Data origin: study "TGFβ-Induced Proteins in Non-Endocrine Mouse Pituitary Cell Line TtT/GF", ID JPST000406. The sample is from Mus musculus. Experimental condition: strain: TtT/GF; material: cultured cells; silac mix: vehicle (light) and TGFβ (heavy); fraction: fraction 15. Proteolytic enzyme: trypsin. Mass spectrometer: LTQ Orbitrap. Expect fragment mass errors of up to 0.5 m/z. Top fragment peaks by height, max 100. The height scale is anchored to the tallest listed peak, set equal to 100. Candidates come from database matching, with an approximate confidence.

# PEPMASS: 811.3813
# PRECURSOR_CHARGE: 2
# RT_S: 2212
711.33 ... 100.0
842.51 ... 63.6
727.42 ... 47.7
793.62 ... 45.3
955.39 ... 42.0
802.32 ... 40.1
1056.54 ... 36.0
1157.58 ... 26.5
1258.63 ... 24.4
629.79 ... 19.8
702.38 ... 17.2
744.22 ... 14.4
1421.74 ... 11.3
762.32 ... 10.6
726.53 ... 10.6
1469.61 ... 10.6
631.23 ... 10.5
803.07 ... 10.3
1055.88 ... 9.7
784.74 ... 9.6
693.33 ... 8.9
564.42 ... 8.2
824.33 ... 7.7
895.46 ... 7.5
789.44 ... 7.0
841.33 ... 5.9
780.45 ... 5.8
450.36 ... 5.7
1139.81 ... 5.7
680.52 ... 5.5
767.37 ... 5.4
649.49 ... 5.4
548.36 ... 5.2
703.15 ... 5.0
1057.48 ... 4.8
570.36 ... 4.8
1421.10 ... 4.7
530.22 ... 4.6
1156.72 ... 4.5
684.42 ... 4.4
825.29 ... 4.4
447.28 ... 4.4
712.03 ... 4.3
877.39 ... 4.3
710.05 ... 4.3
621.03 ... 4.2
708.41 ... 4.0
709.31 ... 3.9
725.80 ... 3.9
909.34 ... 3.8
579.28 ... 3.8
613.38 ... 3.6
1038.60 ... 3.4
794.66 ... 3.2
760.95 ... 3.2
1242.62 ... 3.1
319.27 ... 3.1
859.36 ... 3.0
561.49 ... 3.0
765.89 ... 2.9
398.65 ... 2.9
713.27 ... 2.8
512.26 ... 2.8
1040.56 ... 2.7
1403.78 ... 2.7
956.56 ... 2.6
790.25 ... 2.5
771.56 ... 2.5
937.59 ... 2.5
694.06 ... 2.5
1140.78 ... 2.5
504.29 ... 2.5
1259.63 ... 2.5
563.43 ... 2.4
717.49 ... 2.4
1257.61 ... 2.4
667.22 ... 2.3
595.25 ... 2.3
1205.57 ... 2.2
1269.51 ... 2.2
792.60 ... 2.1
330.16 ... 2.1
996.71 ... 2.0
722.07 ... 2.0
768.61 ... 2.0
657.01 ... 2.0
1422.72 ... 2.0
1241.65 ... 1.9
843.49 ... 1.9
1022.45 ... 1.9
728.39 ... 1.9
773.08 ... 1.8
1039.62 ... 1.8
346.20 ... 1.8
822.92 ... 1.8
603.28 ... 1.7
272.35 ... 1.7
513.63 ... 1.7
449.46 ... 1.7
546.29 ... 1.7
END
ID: TVYTTTLDYNC[Carbamidomethyl]HK[Label:13C(6)]
Conf.: 0.99
Theoretical neutral mass: 1620.7549 Da
Share of listed intensity explained: 65%
Protein's organism: Mus musculus
Fragment matches:
y3: 450.36
y4: 564.42
y5: 727.42
y6: 842.51
y7: 955.39
y8: 1056.54
y9: 1157.58
y9^2+: 579.28
y10: 1258.63
y10^2+: 629.79
y11: 1421.74
y11^2+: 711.33
y12^2+: 760.95
b7: 780.45
b8: 895.46
b12: 1469.61
y4-H2O: 546.29
y6-H2O: 824.33
y8-H2O: 1038.60
y11-H2O^2+: 702.38
b3-H2O: 346.20
b4-H2O: 447.28
b5-H2O: 548.36
b7-H2O: 762.32
b8-H2O: 877.39
b9-H2O: 1040.56
b12-H2O^2+: 726.53
prec-H2O^2+: 802.32
y5 13C: 728.39
y6 13C: 843.49
y7 13C: 956.56
y8-H2O 13C: 1039.62
y8 13C: 1057.48
y10 13C: 1259.63
y11 13C: 1422.72